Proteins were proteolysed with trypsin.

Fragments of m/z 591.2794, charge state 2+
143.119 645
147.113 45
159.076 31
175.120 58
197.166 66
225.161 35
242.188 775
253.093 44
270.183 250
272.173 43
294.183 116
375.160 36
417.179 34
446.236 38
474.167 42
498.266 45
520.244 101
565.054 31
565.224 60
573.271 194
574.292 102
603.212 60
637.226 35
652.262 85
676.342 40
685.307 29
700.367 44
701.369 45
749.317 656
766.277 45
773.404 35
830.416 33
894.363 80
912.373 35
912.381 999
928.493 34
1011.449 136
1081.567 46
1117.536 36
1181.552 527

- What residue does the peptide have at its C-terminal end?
  Lysine, i.e. K.

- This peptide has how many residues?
  Number of residues: 9.

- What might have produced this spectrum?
    [+57.0215]-LVYPSC[+57.0215]EEK (0.85)

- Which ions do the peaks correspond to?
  {"y1 +K": 147.113, "y4 +C[+57.0215]EE": 565.224, "y5 +S": 652.262, "y6 +P": 749.317, "y6++": 375.160, "y7 +Y": 912.373, "y8 +V": 1011.449, "b2 +[+57.0215]-LV": 270.183, "y7-H2O": 894.363, "a1": 143.119, "a2": 242.188, "precursor": 1181.552, "int. PSC[+57.0215]E": 474.167, "int. PSC[+57.0215]EE": 603.212}

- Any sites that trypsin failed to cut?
  No.

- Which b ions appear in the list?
  b2.

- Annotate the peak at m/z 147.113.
  m/z 147.113 is y1: the last residue (K), charge 1+.

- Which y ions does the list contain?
  y1, y4, y5, y6, y7 and y8.